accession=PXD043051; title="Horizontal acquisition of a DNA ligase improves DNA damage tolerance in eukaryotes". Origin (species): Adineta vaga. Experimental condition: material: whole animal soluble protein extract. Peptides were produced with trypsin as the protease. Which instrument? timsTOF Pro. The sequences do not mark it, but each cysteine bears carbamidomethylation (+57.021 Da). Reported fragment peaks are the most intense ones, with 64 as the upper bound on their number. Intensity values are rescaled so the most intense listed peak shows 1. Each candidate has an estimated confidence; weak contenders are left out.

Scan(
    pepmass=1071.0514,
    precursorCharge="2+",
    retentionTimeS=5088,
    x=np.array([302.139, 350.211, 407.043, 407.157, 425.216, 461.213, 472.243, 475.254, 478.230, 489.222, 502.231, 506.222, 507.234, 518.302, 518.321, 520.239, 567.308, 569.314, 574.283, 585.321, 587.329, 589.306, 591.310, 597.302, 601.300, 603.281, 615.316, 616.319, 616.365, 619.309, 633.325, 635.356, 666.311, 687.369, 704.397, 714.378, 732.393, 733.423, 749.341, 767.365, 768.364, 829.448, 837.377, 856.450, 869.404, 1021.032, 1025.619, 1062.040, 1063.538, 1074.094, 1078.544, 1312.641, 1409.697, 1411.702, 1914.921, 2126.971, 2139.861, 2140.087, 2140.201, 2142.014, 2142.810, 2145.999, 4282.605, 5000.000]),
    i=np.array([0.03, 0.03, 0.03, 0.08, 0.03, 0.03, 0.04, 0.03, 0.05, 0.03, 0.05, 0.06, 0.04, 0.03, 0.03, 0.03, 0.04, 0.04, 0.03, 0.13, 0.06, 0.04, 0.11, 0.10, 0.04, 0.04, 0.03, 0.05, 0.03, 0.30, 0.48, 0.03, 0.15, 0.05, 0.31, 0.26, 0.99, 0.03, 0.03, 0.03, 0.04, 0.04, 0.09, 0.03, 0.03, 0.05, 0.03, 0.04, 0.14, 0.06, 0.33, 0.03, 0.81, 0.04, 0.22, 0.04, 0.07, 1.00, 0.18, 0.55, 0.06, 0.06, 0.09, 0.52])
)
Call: ILFGSDVPYAPLTTAMDTTK (strong)
PTMs: none; Precursor error: +5.6 ppm; Backbone bonds with an ion: 8 of 19
Matched peaks:
407.157 FGSD internal
518.302 b_5
615.316 b_6-H2O
633.325 b_6
666.311 y_6
704.397 a_7
714.378 b_7-H2O
732.393 b_7
749.341 y_7-H2O
767.365 y_7
829.448 b_8
1062.040 p-H2O++
1063.538 b_10
1078.544 y_10
1312.641 y_12
1409.697 y_13
1914.921 y_18